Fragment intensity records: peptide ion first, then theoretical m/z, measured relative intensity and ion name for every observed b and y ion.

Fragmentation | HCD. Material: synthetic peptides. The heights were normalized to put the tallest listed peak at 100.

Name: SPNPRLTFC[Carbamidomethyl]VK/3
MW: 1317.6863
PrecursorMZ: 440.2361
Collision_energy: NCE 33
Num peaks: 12
147.113 21 y1
185.092 10 b2
246.181 9 y2
406.212 9 y3
462.260 2 y7(2+)
510.787 100 y8(2+)
553.280 8 y4
567.808 78 y9(2+)
616.334 26 y10(2+)
654.328 4 y5
767.412 5 y6
1020.566 3 y8

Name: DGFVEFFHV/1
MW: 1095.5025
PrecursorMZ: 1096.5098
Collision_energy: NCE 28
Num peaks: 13
255.145 100 y2
320.124 22 b3
402.214 42 y3
419.193 13 b4
548.235 20 b5
549.282 34 y4
678.325 24 y5
695.304 31 b6
777.393 7 y6
842.372 16 b7
924.461 4 y7
979.431 51 b8
981.483 19 y8

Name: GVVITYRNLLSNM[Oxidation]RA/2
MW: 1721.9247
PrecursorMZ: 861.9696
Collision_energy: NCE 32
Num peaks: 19
157.097 25 b2
246.156 15 y2
256.166 100 b3
369.250 14 b4
393.191 4 y3
470.297 10 b5
507.234 5 y4
594.266 9 y5
627.325 4 y10(2+)
707.350 11 y6
789.462 16 b7
817.446 16 b14(2+)
820.435 6 y7
903.505 7 b8
934.477 9 y8
1016.589 10 b9
1129.673 22 b10
1216.705 7 b11
1330.748 10 b12

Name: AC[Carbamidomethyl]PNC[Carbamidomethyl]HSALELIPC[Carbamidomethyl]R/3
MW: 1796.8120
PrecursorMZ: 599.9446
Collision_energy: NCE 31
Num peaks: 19
175.119 12 y1
216.605 8 y3(2+)
232.075 35 b2
335.150 3 y2
432.202 92 y3
545.286 25 y4
570.732 3 b10(2+)
598.316 7 y10(2+)
658.370 21 y5
678.332 8 y11(2+)
735.353 8 y12(2+)
783.879 100 y13(2+)
787.413 19 y6
900.497 11 y7
971.534 13 y8
1058.566 21 y9
1140.456 3 b10
1195.625 10 y10
1355.656 3 y11

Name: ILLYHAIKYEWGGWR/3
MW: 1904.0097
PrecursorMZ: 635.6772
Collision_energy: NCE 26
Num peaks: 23
175.119 4 y1
227.175 39 b2
340.259 10 b3
418.220 2 y3
475.241 17 y4
541.264 8 y8(2+)
558.334 5 b9(2+)
622.856 7 b10(2+)
633.325 16 y10(2+)
640.382 4 b5
661.320 29 y5
701.854 48 y11(2+)
711.419 7 b6
715.895 4 b11(2+)
783.386 43 y12(2+)
790.363 11 y6
839.928 100 y13(2+)
896.470 33 y14(2+)
952.598 4 b8
953.426 14 y7
1081.521 6 y8
1194.605 4 y9
1265.643 4 y10

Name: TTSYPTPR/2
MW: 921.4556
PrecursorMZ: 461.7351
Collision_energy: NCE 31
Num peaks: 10
203.103 24 b2
235.640 13 y4(2+)
272.172 7 y2
290.135 2 b3
317.171 3 y5(2+)
373.219 4 y3
470.272 100 y4
633.336 23 y5
720.367 91 y6
821.415 5 y7

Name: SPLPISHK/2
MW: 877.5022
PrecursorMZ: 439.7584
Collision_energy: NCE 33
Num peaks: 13
147.113 15 y1
185.092 48 b2
284.172 17 y2
291.174 12 y5(2+)
298.176 13 b3
347.716 2 y6(2+)
371.204 31 y3
395.229 1 b4
396.242 3 y7(2+)
484.288 8 y4
581.341 100 y5
694.425 18 y6
791.477 2 y7

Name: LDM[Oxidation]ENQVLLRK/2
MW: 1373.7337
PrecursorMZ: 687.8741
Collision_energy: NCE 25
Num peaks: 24
147.113 8 y1
229.118 6 b2
303.214 24 y2
376.154 11 b3
416.298 21 y3
435.780 2 y7(2+)
500.301 2 y8(2+)
505.196 8 b4
529.382 32 y4
573.819 100 y9(2+)
614.821 10 b10(2+)
619.239 5 b5
628.450 17 y5
631.332 38 y10(2+)
747.298 6 b6
756.509 14 y6
846.366 9 b7
870.552 21 y7
959.450 7 b8
999.595 16 y8
1072.534 4 b9
1146.630 3 y9
1228.635 5 b10
1261.657 2 y10

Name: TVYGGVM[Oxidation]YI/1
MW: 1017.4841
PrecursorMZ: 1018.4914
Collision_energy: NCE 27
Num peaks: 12
201.123 7 b2
295.165 6 y2
364.187 3 b3
442.201 100 y3
478.230 24 b5
541.269 12 y4
577.298 25 b6
598.291 6 y5
655.312 22 y6
724.333 35 b7
818.375 72 y7
887.397 19 b8

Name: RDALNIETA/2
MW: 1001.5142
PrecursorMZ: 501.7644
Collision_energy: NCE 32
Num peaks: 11
191.103 62 y2
228.632 2 b4(2+)
285.653 7 b5(2+)
342.195 4 b6(2+)
343.172 7 b3
456.257 17 b4
457.241 10 b8(2+)
570.299 100 b5
683.383 64 b6
812.426 98 b7
913.474 4 b8

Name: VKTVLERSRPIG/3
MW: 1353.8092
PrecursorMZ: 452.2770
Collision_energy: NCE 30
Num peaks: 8
228.171 3 b2
286.176 1 y3
343.209 1 y6(2+)
464.272 2 y8(2+)
513.806 7 y9(2+)
529.309 1 y5
564.330 100 y10(2+)
628.378 35 y11(2+)

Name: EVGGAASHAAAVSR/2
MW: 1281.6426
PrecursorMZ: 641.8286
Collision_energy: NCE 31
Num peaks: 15
229.118 8 b2
262.151 13 y2
356.198 13 y7(2+)
432.257 18 y4
435.233 11 y9(2+)
499.262 15 y11(2+)
503.294 18 y5
527.773 100 y12(2+)
574.331 29 y6
577.307 33 y13(2+)
711.390 32 y7
780.363 10 b9
798.422 39 y8
869.459 38 y9
1054.539 45 y12

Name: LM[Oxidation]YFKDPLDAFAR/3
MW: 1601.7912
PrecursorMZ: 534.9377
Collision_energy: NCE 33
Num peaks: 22
175.119 16 y1
246.156 7 y2
261.127 24 b2
393.224 17 y3
395.216 13 y7(2+)
424.190 5 b3
456.220 12 b7(2+)
464.262 49 y4
516.777 20 y9(2+)
570.276 2 b9(2+)
571.258 3 b4
579.289 100 y5
590.311 9 y10(2+)
671.843 20 y11(2+)
692.373 13 y6
699.353 2 b5
745.361 18 y12(2+)
789.425 71 y7
904.452 29 y8
911.433 4 b7
1032.547 12 y9
1179.616 2 y10

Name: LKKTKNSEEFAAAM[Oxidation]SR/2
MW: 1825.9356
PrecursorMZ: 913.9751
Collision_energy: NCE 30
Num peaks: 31
175.119 3 y1
242.186 27 b2
262.151 6 y2
370.281 20 b3
409.186 5 y3
471.329 22 b4
480.223 8 y4
551.261 10 y5
599.424 21 b5
622.298 9 y6
678.814 8 y12(2+)
709.886 2 b13(2+)
713.467 9 b6
729.338 15 y13(2+)
769.366 13 y7
793.386 100 y14(2+)
800.499 5 b7
857.433 22 y15(2+)
898.409 14 y8
929.541 7 b8
1027.451 8 y9
1058.584 7 b9
1114.483 22 y10
1205.652 5 b10
1228.526 40 y11
1276.690 5 b11
1347.727 5 b12
1356.621 18 y12
1418.764 2 b13
1457.669 25 y13
1585.764 4 y14